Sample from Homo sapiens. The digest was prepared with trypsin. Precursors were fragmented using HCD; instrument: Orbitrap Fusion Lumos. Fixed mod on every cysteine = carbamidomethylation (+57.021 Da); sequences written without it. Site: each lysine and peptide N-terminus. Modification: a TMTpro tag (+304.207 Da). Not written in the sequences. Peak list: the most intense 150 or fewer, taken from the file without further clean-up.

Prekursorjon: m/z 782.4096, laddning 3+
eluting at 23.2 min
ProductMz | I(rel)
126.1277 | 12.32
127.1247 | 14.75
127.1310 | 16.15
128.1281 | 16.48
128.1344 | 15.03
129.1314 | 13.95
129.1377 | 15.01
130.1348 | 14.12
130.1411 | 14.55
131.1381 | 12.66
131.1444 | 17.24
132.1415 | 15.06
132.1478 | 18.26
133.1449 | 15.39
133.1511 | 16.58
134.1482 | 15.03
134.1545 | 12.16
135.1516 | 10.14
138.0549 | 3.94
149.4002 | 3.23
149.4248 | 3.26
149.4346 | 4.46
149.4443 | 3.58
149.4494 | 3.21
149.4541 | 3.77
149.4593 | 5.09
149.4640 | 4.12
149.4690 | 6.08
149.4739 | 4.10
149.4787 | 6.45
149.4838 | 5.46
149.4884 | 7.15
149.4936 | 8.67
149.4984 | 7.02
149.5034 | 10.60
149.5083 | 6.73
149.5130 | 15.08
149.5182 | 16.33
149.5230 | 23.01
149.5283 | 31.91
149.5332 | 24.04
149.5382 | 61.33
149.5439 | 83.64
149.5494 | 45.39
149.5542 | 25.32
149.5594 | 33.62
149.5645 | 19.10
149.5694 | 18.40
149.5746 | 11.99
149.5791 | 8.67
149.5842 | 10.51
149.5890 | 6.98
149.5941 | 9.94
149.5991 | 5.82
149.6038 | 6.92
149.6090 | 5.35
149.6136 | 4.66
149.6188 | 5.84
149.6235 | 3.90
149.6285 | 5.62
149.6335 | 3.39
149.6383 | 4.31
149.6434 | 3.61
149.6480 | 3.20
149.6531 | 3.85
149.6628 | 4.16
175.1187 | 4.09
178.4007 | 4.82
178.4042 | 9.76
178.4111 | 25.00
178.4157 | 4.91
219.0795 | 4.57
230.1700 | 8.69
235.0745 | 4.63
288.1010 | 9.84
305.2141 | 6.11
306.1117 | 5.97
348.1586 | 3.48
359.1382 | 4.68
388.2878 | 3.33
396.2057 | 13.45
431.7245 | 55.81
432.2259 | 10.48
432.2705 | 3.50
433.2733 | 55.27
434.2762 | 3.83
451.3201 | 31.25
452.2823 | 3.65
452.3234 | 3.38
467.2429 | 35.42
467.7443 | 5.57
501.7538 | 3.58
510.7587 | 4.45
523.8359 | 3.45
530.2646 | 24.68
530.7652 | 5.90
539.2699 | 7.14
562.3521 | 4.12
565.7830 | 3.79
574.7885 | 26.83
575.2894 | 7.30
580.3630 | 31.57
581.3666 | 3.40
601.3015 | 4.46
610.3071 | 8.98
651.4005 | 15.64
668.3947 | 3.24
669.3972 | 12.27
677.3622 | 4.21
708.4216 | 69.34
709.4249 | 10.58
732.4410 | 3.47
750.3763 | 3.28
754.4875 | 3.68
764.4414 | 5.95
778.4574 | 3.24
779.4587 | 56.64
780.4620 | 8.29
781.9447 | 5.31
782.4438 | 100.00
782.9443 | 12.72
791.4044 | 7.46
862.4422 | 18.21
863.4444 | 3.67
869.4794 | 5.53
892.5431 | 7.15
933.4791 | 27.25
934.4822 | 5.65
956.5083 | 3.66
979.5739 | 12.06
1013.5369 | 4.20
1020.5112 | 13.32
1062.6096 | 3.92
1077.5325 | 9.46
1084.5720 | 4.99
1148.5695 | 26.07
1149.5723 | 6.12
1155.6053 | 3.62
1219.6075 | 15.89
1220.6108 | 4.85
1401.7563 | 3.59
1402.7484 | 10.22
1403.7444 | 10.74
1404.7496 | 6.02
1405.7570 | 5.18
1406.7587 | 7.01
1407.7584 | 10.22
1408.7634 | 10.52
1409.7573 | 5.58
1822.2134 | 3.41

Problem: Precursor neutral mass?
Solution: Taking the proton mass 1.00728 off the m/z and then multiplying by 3 gives 2344.207 Da.

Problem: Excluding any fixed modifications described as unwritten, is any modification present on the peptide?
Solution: Yes, it carries oxidation on M3 and oxidation on M11.

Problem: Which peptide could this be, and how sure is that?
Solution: QPM[Oxidation]NAASGAAM[Oxidation]SLAGAEK
Match confidence: 0.99
Lower-ranked matches: none found

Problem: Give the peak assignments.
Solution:
126.1277	reporter
127.1247	reporter
127.1310	reporter
128.1281	reporter
128.1344	reporter
129.1314	reporter
129.1377	reporter
130.1348	reporter
130.1411	reporter
131.1381	reporter
131.1444	reporter
132.1415	reporter
132.1478	reporter
133.1449	reporter
133.1511	reporter
134.1482	reporter
134.1545	reporter
135.1516	reporter
288.1010	int. AM[Oxidation]S-H2O
305.2141	intact tag
306.1117	int. AM[Oxidation]S
348.1586	int. M[Oxidation]SL
359.1382	int. PM[Oxidation]N
433.2733	b1
434.2762	b1 iso1
451.3201	y1
452.3234	y1 iso1
562.3521	y2-H2O
580.3630	y2
581.3666	y2 iso1
651.4005	y3
677.3622	b3
708.4216	y4
709.4249	y4 iso1
779.4587	y5
780.4620	y5 iso1
791.4044	b4
862.4422	b5
863.4444	b5 iso1
869.4794	b6-CH4SO
892.5431	y6
933.4791	b6
934.4822	b6 iso1
956.5083	b7-CH4SO
979.5739	y7
1013.5369	b8-CH4SO
1020.5112	b7
1062.6096	y8-CH4SO
1077.5325	b8
1084.5720	b9-CH4SO
1148.5695	b9
1149.5723	b9 iso1
1155.6053	b10-CH4SO
1219.6075	b10
1220.6108	b10 iso1